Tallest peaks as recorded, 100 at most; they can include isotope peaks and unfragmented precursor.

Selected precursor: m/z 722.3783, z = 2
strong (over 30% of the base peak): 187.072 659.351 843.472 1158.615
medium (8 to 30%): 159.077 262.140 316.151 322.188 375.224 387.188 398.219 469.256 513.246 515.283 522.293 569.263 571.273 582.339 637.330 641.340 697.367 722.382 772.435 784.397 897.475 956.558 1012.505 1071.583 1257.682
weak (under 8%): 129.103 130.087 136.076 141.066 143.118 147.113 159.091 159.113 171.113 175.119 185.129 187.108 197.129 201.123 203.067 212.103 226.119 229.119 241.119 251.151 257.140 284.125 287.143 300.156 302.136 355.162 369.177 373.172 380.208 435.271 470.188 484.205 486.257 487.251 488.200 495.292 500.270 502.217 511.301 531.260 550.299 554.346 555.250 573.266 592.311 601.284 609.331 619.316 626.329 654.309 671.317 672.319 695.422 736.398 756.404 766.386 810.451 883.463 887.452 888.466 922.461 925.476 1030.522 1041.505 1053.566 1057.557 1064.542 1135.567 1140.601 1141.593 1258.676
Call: DAVSDLAIHFLDK, 99%
Modifications: none | Intensity explained: 69% | Backbone bonds with an ion: 11 of 12 | From protein: T-complex protein 1 subunit delta (g.27266, A0A1B6EX07) | Order not shown by the fragments: D1-A2
Peak labels:
ion	m/z
y1-18	129.10
y1-17	130.09
AV-28 internal	143.12
y1	147.11
a2	159.08
VS-28 internal	159.11
AV internal	171.11
LA internal	185.13
b2	187.07
VS internal	187.11
DL-28 internal	201.12
SD internal	203.07
DL internal	229.12
IH internal	251.15
y2	262.14
VSD-18 internal	284.13
DLA internal	300.16
VSD internal	302.14
SDL internal	316.15
AIH internal	322.19
b4-18	355.16
b4	373.17
y3	375.22
SDLA internal	387.19
IHF internal	398.22
LAIH internal	435.27
AIHF internal	469.26
b5-18	470.19
b5	488.20
IHFL internal	511.30
HFLD internal	513.25
y4	522.29
b6	601.28
y5-18	641.34
b7-18	654.31
y5	659.35
b7	672.32
parent^2+	722.38
y6	772.44
y7	843.47
b9	922.46
y8	956.56
y9-18	1053.57
y9	1071.58
y10-18	1140.60
y10	1158.62
y11	1257.68
y11 isotope	1258.68

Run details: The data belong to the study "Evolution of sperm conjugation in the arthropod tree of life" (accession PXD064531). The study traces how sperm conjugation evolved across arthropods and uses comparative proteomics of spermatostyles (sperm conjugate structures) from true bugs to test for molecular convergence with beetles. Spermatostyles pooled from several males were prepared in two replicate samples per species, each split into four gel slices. The sample: organism: Cuerna striata; material: spermatostyles (pooled from several males); extract: SDS-PAGE gel slice, in-gel tryptic digest; fraction: gel slice 3. Proteins were digested with trypsin. Instrument for these spectra: Orbitrap Fusion Lumos.